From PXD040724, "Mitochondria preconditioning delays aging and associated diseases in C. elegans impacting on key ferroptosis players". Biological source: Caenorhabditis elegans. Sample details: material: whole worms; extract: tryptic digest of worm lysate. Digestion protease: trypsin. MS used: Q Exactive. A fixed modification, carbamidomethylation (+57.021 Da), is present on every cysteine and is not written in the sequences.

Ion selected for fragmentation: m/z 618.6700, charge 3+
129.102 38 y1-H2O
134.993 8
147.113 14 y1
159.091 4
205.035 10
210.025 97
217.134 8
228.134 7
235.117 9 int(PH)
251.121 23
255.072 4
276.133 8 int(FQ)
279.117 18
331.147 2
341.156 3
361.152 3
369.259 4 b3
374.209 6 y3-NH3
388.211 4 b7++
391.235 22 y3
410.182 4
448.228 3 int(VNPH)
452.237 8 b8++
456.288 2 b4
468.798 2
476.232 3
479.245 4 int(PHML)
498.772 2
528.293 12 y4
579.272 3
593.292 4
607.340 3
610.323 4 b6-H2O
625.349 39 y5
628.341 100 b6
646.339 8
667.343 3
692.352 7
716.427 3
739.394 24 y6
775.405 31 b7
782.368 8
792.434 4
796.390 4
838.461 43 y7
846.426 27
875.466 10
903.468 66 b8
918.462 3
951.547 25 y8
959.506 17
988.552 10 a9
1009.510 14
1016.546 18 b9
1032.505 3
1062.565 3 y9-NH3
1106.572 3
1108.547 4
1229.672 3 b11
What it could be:
  RVLSGDFQIVNPHMLK - 99%
Backbone bonds with an ion: 11 of 15; Protein match: Ribonucleoside-diphosphate reductase large subunit (rnr-1, Q03604); Measured neutral mass: 1852.988 Da; Order not fixed by the main ion series: R1-L3, G5-D6, M14-L15